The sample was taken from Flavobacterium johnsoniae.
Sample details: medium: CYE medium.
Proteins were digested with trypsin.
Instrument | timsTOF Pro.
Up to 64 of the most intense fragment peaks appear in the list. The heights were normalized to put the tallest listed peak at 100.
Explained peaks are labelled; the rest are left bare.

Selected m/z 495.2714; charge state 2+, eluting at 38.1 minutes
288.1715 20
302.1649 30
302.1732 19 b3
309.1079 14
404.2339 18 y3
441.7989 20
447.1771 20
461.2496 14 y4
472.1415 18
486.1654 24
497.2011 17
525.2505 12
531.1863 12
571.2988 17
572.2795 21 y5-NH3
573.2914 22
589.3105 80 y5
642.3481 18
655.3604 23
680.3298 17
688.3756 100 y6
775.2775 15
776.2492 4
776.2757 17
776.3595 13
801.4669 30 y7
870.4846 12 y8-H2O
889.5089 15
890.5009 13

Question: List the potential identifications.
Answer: TSIVQGAWK - 99%